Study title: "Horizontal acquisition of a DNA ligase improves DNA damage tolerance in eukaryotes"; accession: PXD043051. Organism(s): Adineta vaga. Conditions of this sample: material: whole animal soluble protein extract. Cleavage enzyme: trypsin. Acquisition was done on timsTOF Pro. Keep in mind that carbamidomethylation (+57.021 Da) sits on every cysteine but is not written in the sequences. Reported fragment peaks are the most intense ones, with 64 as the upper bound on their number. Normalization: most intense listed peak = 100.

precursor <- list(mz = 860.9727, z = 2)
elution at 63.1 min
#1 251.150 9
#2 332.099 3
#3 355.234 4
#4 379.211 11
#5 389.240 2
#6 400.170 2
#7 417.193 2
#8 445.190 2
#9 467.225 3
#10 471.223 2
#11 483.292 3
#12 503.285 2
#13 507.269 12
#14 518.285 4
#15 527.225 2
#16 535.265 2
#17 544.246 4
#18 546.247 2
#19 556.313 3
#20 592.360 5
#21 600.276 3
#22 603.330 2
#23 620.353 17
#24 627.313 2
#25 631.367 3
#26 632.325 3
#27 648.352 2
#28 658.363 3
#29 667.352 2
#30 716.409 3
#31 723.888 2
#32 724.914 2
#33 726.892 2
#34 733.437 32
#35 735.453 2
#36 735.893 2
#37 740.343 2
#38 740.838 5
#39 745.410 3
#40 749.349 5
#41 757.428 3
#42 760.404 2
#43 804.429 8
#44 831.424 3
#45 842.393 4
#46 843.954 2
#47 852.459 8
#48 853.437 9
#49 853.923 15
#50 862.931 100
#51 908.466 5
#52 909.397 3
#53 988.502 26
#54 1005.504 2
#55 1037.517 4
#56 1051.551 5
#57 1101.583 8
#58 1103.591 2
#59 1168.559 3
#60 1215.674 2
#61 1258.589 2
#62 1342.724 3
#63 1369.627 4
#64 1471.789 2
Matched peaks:
mz,ion
389.240,y3 +LEK
518.285,y4 +E
631.367,y5 +L
760.404,y6 +E
988.502,y8 +PM
1101.583,y9 +I
1342.724,y11 +QL
735.893,y12^2+ +Q
804.429,y13^2+ +H
251.150,b2 +LH
379.211,b3 +Q
507.269,b4 +Q
620.353,b5 +L
733.437,b6 +I
726.892,y12-H2O^2+
603.330,b5-NH3
716.409,b6-NH3
592.360,a5
852.459,p-NH3^2+
355.234,int QLI
483.292,int QQLI
Best hit: LHQQLIPMELELEK
Estimated probability: 99%
Next best: none in contention
Formula: C77H129N19O23S
Calculated mass: 1719.9229 Da
Share of listed intensity explained: 41%
Cleavages seen: 10 of 13
Measured neutral mass: 1719.931 Da
Order not fixed by the main ion series: P7-M8, L12-K14